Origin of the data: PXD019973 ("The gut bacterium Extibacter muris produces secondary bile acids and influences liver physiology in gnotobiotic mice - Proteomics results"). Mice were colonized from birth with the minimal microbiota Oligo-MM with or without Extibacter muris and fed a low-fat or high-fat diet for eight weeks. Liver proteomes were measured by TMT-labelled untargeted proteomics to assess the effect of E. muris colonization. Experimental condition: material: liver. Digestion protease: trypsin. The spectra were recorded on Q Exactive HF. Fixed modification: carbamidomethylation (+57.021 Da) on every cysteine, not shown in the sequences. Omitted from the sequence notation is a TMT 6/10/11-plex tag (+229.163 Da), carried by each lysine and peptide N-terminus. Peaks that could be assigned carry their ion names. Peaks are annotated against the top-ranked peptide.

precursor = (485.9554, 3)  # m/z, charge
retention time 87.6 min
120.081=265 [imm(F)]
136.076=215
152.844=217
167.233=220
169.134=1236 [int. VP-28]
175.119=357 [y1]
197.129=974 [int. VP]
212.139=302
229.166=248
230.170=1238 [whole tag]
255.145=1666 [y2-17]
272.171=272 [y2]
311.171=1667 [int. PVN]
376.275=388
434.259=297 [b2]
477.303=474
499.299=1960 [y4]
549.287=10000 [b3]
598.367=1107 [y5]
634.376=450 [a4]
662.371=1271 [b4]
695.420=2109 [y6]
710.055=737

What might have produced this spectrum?
FGDIVPVNLPR [high, 99%]

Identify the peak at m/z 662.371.
Ion: b4. m/z: 662.371. Corresponds to the first 4 residues (FGDI), charge 1+.

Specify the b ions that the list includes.
b2, b3 and b4.

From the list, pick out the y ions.
y1, y2, y4, y5 and y6.